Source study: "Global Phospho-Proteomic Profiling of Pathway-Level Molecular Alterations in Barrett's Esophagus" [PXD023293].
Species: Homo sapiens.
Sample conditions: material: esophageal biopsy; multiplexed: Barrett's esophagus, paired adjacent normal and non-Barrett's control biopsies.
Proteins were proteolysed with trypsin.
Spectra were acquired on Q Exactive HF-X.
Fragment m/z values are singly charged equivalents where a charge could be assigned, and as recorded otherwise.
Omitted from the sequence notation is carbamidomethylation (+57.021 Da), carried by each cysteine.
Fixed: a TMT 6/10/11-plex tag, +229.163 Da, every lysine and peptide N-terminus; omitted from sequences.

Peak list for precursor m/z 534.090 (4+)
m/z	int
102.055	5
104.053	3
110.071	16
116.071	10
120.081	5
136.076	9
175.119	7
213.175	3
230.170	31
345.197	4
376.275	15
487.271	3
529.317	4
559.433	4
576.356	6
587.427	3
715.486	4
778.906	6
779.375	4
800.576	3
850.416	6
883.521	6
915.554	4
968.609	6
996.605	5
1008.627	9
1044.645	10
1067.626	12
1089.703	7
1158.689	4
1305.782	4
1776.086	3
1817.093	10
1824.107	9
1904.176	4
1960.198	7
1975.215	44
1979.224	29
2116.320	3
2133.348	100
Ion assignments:
376.28: y1
1089.70: y5
1305.78: y7
587.43: b1
715.49: b2
1044.65: b5
1158.69: b6
559.43: a1
800.58: a3
2133.35: precursor
102.06: imm E
230.17: tag ion
Leading candidate: KQLTDNLKEK
Match confidence: 90%
Modifications: only the fixed ones; Molecular formula: C84[13C]16H173N19[15N]4O26; Explained intensity: 45%; Bonds covered: 6 of 9; Protein's organism: Homo sapiens